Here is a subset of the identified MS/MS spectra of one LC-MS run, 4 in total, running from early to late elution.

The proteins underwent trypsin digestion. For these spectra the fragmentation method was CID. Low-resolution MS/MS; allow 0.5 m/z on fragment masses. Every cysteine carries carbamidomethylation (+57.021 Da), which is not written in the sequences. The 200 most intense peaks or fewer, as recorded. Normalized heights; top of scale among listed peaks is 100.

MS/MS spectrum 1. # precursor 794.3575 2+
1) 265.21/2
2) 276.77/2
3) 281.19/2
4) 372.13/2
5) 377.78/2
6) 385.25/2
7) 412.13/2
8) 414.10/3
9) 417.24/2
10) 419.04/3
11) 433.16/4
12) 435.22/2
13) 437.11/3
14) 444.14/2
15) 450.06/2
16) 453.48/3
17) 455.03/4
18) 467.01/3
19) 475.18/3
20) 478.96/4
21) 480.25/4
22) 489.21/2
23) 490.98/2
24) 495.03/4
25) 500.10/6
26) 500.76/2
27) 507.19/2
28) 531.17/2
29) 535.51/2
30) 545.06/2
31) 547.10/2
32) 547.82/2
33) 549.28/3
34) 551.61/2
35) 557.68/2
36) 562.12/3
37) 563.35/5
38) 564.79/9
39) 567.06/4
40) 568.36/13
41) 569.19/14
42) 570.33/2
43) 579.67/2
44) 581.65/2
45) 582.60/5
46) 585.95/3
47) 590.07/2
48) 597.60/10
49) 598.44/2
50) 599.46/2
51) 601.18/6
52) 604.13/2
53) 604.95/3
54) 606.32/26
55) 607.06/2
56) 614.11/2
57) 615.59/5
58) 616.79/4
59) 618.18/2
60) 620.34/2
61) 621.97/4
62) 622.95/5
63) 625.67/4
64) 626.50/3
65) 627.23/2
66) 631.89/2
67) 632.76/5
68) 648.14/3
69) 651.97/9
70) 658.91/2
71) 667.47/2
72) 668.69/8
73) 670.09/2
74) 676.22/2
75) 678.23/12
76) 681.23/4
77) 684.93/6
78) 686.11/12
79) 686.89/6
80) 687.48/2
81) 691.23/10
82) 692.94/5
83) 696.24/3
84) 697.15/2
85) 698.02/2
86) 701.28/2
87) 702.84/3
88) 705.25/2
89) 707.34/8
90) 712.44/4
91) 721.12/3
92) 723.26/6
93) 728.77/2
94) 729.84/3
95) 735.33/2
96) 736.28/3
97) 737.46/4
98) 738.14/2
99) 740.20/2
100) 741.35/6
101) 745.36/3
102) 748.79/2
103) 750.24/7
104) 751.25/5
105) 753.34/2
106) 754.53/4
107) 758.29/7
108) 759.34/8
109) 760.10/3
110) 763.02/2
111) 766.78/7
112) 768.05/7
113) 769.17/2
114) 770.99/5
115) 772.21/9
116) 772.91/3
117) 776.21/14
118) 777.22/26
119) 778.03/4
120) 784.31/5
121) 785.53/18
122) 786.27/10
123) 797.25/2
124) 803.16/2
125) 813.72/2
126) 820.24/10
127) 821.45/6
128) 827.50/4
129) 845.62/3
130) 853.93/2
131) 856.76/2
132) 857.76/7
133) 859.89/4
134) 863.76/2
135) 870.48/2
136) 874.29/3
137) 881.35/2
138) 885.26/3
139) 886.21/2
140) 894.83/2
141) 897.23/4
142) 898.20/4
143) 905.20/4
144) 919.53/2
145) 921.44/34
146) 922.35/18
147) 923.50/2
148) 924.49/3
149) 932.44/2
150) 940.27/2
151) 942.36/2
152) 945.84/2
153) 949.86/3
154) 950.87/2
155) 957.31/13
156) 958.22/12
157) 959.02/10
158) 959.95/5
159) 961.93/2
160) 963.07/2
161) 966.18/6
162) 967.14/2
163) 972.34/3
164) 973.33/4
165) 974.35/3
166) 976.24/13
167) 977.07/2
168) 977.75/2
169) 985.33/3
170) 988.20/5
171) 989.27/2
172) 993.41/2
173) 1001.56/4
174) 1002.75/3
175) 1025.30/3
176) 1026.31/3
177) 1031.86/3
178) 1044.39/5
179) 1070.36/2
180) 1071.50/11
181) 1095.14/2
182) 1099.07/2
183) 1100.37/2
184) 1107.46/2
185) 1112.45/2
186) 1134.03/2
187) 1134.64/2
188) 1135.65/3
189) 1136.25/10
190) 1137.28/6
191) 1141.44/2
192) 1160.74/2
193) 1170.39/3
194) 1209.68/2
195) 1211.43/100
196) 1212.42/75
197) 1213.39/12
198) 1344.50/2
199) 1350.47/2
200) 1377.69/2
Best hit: TDETALHEELCNR [probable, 90%]
Residues the ladder does not order: T1-D2, E3-A5, L10-R13
Peak assignments: 785.53 = p-H2O²⁺, 957.31 = y_7, 686.11 = y_11²⁺, 691.23 = y_5, 820.24 = y_6, 750.24 = b_7-H2O, 500.10 = b_5-H2O, 897.23 = b_8, 562.12 = y_4, 1070.36 = y_8

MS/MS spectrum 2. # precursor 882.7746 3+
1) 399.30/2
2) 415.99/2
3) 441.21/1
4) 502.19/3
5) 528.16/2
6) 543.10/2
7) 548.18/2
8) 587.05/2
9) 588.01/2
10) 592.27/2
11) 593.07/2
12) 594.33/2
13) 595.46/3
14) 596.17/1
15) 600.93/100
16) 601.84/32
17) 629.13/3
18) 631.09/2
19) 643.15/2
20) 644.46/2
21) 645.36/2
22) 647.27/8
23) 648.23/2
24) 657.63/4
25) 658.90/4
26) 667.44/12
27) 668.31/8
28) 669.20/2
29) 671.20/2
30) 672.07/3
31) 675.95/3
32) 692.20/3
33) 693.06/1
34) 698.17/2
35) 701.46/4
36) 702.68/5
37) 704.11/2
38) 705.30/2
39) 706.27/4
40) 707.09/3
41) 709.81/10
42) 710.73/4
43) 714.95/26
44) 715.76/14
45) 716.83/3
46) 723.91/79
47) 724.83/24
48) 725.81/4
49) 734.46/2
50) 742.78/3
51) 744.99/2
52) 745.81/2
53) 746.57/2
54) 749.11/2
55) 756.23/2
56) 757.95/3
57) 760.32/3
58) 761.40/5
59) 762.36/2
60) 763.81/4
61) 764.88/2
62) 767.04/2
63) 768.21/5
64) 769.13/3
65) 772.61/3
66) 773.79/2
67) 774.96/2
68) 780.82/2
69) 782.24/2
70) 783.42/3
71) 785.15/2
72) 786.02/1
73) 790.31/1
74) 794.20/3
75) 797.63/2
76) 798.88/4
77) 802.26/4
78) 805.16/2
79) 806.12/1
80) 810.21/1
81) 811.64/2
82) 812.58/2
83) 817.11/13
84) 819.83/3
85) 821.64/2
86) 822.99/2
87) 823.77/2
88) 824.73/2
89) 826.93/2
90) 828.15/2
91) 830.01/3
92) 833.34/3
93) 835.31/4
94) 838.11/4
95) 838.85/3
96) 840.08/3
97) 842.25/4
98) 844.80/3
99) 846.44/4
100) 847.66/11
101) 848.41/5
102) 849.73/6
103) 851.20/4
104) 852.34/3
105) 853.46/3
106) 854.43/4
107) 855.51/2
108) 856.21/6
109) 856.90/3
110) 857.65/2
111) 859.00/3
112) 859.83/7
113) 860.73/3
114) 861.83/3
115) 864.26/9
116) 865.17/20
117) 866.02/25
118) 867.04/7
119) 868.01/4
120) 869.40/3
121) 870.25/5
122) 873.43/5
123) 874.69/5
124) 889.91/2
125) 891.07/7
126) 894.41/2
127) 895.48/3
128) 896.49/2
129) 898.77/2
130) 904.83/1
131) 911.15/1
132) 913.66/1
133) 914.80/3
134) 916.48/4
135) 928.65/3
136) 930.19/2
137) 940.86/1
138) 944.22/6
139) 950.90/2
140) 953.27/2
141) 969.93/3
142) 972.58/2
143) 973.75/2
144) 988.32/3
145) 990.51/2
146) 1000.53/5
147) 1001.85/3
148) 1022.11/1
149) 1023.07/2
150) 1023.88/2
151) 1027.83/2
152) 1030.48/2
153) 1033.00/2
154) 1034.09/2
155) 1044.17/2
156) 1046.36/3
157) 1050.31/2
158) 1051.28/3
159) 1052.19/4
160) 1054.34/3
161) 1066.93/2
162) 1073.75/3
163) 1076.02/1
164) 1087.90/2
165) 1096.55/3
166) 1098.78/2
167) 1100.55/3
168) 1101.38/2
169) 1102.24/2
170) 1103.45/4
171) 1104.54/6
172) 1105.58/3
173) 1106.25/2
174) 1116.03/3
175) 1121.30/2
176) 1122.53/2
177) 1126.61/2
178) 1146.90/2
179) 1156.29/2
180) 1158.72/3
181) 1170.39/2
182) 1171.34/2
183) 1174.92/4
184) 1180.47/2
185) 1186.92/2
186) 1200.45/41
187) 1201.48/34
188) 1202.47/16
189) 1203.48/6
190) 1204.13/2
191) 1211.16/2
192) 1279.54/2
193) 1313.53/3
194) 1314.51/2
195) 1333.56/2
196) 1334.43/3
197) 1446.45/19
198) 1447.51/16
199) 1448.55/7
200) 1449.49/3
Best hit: LREEPNTSDQYLPPFVIVDDNGK [probable, 90%]
Residues the ladder does not order: L1-Q10, P14-V16, V18-K23
Peak assignments: 600.93 = y_11²⁺, 723.91 = b_12²⁺, 1200.45 = y_11, 1201.48 = y_11 M+1, 714.95 = b_12-H2O²⁺, 1446.45 = b_12, 1447.51 = b_12 M+1, 667.44 = b_11²⁺, 647.27 = y_6, 1103.45 = y_10, 760.32 = y_7, 1333.56 = b_11, 648.23 = y_6 M+1, 1170.39 = b_10, 1171.34 = b_10 M+1

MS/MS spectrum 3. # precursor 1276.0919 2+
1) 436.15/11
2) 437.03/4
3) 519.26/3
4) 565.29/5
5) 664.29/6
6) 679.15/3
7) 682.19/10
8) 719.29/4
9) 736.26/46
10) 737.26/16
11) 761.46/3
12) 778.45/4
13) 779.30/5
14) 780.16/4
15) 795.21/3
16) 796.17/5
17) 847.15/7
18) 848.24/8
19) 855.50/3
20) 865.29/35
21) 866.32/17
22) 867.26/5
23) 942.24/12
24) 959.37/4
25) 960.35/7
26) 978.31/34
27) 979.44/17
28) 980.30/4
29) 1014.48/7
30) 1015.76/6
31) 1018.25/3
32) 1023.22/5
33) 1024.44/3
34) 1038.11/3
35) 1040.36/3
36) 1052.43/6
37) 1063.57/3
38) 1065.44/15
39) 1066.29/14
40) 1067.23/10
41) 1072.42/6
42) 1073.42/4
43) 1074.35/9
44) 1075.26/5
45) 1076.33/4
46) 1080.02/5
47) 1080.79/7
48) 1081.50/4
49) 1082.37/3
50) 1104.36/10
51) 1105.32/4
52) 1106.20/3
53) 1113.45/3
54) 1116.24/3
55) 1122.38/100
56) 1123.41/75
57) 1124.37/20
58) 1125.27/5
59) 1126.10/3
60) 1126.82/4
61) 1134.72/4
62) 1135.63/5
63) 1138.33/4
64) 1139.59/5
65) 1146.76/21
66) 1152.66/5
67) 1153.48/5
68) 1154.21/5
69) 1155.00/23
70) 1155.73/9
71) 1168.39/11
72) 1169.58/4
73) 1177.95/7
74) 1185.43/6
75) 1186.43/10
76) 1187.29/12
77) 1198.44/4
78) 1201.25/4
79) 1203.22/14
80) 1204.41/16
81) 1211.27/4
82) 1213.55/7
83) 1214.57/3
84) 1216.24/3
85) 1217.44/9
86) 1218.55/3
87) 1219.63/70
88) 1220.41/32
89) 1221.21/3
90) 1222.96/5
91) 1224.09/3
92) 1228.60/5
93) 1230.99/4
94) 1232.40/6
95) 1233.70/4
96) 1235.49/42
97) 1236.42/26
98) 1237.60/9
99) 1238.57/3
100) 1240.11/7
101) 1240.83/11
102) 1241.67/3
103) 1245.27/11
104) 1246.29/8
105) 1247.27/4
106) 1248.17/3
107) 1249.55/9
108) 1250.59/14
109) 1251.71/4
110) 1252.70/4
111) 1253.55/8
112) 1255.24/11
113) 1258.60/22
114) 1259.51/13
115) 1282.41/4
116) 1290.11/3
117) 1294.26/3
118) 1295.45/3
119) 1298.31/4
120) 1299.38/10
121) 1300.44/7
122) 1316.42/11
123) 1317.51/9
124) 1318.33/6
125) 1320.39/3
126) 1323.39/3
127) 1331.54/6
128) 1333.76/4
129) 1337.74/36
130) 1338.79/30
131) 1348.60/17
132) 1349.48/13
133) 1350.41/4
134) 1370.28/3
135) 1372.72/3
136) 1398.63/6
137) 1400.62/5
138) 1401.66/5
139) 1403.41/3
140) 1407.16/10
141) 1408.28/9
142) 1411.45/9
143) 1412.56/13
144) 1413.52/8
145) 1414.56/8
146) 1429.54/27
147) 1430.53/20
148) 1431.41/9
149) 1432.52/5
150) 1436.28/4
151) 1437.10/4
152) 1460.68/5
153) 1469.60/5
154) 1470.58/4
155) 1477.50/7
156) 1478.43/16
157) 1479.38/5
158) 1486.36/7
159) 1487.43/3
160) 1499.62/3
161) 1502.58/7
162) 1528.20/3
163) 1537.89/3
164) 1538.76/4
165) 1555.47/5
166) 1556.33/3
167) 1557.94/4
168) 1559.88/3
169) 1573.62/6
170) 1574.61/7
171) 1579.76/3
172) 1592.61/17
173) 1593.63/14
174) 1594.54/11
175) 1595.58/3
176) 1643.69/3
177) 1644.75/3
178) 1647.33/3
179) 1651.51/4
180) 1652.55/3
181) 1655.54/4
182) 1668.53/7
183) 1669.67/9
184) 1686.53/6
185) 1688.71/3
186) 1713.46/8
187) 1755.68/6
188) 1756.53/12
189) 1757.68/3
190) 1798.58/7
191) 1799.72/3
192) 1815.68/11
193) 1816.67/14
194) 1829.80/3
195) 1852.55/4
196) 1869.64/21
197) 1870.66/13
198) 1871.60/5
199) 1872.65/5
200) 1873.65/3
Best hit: SGVFGAYNYDELLGSLEGNEGFGR [secure, 99%]
Residues the ladder does not order: S1-G2, V3-Y7, N19-E20, G21-R24
Peak assignments: 1122.38 = y_11, 1123.41 = y_11 M+1, 736.26 = y_7, 1235.49 = y_12, 865.29 = y_8, 978.31 = y_9, 1429.54 = b_13, 1236.42 = y_12 M+1, 1869.64 = y_17, 1430.53 = b_13 M+1, 1592.61 = y_15, 1348.60 = y_13, 979.44 = y_9 M+1, 866.32 = y_8 M+1, 737.26 = y_7 M+1, 1204.41 = y_22²⁺, 1065.44 = y_10, 1593.63 = y_15 M+1, 1816.67 = b_17 M+1, 1870.66 = y_17 M+1, 1349.48 = y_13 M+1, 1412.56 = b_13-NH3, 942.24 = b_9-NH3, 1316.42 = b_12, 436.15 = y_4, 1815.68 = b_17, 1299.38 = b_12-NH3, 1186.43 = b_11-NH3, 1104.36 = y_11-H2O, 682.19 = b_7, 1074.35 = b_10, 1669.67 = b_16-NH3, 1317.51 = b_12 M+1, 1217.44 = y_12-H2O, 1411.45 = b_13-H2O, 1413.52 = b_13-NH3 M+1, 848.24 = y_8-NH3, 960.35 = y_9-H2O, 1300.44 = b_12-NH3 M+1, 1574.61 = y_15-H2O, 1573.62 = b_15, 664.29 = b_7-H2O, 1331.54 = y_13-NH3, 1185.43 = b_11-H2O, 1755.68 = y_16, 1469.60 = b_14-NH3, 779.30 = b_8-NH3, 1075.26 = b_10 M+1, 796.17 = b_8, 959.37 = b_9, 1470.58 = b_14-NH3 M+1, 437.03 = y_4 M+1, 679.15 = y_6

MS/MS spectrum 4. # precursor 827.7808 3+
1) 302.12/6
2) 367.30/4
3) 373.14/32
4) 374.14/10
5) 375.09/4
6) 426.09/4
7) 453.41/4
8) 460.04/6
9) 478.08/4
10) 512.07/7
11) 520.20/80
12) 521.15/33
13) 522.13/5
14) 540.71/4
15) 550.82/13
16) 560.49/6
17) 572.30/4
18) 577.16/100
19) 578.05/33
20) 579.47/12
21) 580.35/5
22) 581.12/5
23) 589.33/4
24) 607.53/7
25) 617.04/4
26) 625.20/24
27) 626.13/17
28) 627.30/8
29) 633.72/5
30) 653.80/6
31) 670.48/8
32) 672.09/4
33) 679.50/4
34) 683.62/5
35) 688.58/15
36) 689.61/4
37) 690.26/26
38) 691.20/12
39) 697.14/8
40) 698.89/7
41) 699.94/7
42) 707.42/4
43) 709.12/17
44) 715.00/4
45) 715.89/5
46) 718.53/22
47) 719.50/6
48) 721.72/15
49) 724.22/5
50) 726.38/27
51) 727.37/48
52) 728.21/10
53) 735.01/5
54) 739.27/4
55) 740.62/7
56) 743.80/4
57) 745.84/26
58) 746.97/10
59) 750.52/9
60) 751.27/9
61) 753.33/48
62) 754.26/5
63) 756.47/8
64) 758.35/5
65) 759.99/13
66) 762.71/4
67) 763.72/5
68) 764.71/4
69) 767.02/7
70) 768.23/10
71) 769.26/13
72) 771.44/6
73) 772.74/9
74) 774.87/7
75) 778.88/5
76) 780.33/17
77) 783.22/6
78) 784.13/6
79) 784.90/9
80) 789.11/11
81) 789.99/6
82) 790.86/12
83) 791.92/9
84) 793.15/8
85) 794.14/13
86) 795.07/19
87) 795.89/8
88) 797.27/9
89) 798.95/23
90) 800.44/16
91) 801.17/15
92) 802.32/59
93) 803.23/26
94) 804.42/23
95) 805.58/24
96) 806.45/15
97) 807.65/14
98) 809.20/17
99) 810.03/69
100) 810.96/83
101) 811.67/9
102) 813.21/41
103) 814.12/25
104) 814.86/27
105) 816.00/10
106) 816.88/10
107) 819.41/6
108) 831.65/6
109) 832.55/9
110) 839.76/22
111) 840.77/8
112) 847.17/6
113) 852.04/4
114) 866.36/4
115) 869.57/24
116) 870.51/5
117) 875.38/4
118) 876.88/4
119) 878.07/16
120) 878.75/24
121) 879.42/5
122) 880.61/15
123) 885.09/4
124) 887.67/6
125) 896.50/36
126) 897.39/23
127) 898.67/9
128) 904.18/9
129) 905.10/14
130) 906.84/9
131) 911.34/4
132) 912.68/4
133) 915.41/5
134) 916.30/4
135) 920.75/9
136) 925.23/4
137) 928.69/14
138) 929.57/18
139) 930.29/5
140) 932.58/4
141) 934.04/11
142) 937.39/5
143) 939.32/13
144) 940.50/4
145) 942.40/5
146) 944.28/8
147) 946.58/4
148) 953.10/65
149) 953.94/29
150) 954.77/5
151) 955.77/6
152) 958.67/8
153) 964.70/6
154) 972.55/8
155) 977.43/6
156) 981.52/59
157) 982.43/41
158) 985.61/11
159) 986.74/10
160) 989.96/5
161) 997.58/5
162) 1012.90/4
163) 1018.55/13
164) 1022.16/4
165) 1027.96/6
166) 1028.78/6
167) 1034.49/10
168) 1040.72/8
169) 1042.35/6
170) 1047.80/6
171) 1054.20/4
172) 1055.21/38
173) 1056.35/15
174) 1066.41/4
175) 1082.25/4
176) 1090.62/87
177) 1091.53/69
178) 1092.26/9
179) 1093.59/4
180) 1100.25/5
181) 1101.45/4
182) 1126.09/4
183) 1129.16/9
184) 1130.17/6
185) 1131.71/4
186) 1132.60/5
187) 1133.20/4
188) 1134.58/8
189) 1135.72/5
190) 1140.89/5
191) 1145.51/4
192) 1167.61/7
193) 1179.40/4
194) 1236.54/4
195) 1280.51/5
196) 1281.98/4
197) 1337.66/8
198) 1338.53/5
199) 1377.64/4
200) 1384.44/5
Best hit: SDVPIITPGELAEADGLLLGFPTR [probable, 90%]
Residues the ladder does not order: S1-V3, P4-I5, P8-L17, P22-R24
Peak assignments: 577.16 = y_5, 1090.62 = y_21²⁺, 520.20 = y_4, 953.10 = b_19²⁺, 981.52 = b_20²⁺, 1055.21 = b_21²⁺, 896.50 = b_18²⁺, 521.15 = y_4 M+1, 578.05 = y_5 M+1, 373.14 = y_3, 726.38 = b_7, 690.26 = y_6, 625.20 = b_6, 839.76 = b_17²⁺, 691.20 = y_6 M+1, 985.61 = y_19²⁺, 374.14 = y_3 M+1, 302.12 = b_3